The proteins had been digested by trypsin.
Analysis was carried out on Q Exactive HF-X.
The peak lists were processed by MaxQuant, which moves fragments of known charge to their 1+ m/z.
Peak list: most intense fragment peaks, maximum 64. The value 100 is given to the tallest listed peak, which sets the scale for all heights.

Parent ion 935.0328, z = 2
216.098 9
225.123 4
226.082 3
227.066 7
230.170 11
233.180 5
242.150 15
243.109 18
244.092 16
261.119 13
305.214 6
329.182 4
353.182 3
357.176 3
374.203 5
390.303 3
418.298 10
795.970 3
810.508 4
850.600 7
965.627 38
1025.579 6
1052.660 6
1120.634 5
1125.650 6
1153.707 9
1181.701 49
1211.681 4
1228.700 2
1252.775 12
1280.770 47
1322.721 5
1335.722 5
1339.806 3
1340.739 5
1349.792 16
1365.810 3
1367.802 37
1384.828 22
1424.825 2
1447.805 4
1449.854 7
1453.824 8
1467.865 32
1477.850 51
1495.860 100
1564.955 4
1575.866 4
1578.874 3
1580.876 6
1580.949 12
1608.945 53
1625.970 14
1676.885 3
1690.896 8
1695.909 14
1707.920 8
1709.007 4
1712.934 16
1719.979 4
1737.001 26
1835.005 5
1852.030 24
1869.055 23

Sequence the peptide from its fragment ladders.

At charge 2+, a precursor m/z of 935.0328 gives a neutral mass of 1868.051 Da.

Stepping through the b ions from the N-terminus, beginning from a proton (1.007):
b1 418.298: +417.291 = L/I with the terminal +304.21
b2 850.600: +432.302 = K(+304.21)
b3 965.627: +115.027 = D
b4 1052.660: +87.033 = S
b5 1181.701: +129.041 = E
b6 1280.770: +99.069 = V
b7 1367.802: +87.032 = S
b8 1495.860: +128.058 = Q
b9 1608.945: +113.085 = L/I
b10 1737.001: +128.056 = Q
From the last b ion to the whole peptide (MH+, less water): 114.05 = N

The assignment is [TMTpro]-LK[TMTpro]DSEVSQLQN, and calculation gives its mass as 1868.050 Da. Telling L from I takes more than these masses.

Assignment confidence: near certain, 99%
Peaks accounted for: [(261.119, "y2"), (374.203, "y3"), (418.298, "b1"), (850.600, "b2"), (965.627, "b3"), (1052.660, "b4"), (1181.701, "b5"), (1280.770, "b6"), (1367.802, "b7"), (1495.860, "b8"), (1608.945, "b9"), (1737.001, "b10"), (243.109, "y2-H2O"), (244.092, "y2-NH3"), (357.176, "y3-NH3"), (1349.792, "b7-H2O"), (1477.850, "b8-H2O"), (795.970, "b9-H2O++"), (1719.979, "b10-NH3"), (390.303, "a1"), (1153.707, "a5"), (1252.775, "a6"), (1339.806, "a7"), (1467.865, "a8"), (1580.949, "a9"), (1709.007, "a10"), (1869.055, "precursor"), (216.098, "internal-SQ"), (242.150, "internal-QL"), (329.182, "internal-SQL"), (305.214, "intact tag")]